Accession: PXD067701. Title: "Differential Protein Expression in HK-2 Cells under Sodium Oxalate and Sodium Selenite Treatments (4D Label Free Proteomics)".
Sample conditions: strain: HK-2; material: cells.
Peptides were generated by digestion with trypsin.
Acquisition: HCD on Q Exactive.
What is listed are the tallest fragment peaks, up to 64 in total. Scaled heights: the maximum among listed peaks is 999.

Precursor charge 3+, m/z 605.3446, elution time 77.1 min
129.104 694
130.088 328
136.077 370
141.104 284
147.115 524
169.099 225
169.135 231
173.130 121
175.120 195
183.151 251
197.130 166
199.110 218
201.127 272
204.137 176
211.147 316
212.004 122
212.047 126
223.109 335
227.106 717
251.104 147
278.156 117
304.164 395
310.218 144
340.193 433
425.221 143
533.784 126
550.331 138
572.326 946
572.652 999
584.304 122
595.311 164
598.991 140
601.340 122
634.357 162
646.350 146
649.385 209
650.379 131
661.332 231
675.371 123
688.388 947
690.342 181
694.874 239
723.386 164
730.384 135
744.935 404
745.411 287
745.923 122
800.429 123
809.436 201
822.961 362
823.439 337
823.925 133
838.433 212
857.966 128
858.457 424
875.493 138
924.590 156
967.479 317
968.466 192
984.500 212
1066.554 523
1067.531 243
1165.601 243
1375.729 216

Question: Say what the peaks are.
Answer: 129.10 y1-H2O, 130.09 y1-NH3, 136.08 imm. Y, 147.12 y1, 169.14 a2, 197.13 b2, 533.78 y9²⁺, 595.31 y5, 601.34 b11-H2O²⁺, 649.39 b6, 688.39 y12²⁺, 800.43 y14-H2O²⁺, 809.44 y14²⁺, 838.43 y7, 857.97 y15²⁺, 967.48 y8, 1066.55 y9, 1165.60 y10, 1375.73 y12

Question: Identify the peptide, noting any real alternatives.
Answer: VPELPLVVEDKVEGYK
ID confidence: 99%

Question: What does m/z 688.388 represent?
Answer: The peak at m/z 688.388 comes from y12²⁺, that is, the last 12 residues (PLVVEDKVEGYK), charge 2+.